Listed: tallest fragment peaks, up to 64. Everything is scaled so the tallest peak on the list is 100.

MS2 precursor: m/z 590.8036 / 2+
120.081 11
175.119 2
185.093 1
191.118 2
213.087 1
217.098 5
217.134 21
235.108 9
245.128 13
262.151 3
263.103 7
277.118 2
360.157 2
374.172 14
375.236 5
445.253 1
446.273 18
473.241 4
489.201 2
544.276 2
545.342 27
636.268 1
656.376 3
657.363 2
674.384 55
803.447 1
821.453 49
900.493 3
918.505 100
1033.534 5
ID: FDPFEVAISR, confident
Mods: none
Elemental formula: C55H81N13O16
Calculated mass: 1179.5924 Da
Backbone bonds with an ion: 9 of 9
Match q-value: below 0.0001
Residues the ladder does not order: none
Matched peaks: Imm-F (120.081), y1+ (175.119), int DP-CO (185.093), int DP (213.087), int PF-CO (217.134), a2+ (235.108), int PF (245.128), y2+ (262.151), b2+ (263.103), int FE (277.118), b3+ (360.157), int PFE (374.172), y3+ (375.236), y4+ (446.273), int PFEV (473.241), int DPFE (489.201), int PFEVA (544.276), y5+ (545.342), b5+ (636.268), y6-H2O+ (656.376), y6-NH3+ (657.363), y6+ (674.384), y7-H2O+ (803.447), y7+ (821.453), y8-H2O+ (900.493), y8+ (918.505), y9+ (1033.534)

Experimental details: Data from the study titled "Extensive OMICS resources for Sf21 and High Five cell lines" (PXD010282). The study covers Spodoptera frugiperda and Trichoplusia ni. Sample details: strain: High Five; material: cells; extract: tryptic peptides, high pH reversed-phase prefractionated; method: MaxQuant Andromeda peak list, HCD FTMS. Digestion: trypsin. Peaks come from MaxQuant's processed lists, in which most multiply charged fragments are given as 1+.